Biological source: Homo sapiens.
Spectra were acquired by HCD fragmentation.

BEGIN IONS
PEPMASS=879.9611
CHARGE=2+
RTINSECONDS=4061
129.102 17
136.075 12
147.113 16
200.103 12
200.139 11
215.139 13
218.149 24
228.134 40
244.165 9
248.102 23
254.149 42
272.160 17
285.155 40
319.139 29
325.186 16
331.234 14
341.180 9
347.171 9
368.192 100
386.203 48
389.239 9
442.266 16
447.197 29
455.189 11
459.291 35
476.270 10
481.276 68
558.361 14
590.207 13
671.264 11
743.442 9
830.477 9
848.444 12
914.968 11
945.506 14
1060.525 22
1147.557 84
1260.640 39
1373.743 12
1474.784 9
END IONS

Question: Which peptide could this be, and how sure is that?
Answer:
1. [+43.0058]-ALGTLISDDSNAVQLAK (prob. 90%)

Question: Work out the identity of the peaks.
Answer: 147.113: y1 +K, 218.149: y2 +A, 331.234: y3 +L, 459.291: y4 +Q, 558.361: y5 +V, 743.442: y7 +NA, 830.477: y8 +S, 945.506: y9 +D, 1060.525: y10 +D, 1147.557: y11 +S, 1260.640: y12 +I, 1474.784: y14 +TL, 228.134: b2 +[+43.0058]-AL, 285.155: b3 +G, 386.203: b4 +T, 129.102: y1-H2O, 442.266: y4-NH3, 368.192: b4-H2O, 481.276: b5-H2O, 200.139: a2, 215.139: int(TL), 254.149: int(LGT-H2O), 272.160: int(LGT)

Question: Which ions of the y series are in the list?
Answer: y1, y2, y3, y4, y5, y7, y8, y9, y10, y11, y12 and y14.

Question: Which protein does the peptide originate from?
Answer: Phospholipase A-2-activating protein (PLAA, Q9Y263), residues 748 to 764.

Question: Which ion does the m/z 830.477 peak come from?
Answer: The annotation at m/z 830.477 is y8, which stands for the last 8 residues (SNAVQLAK), charge 1+.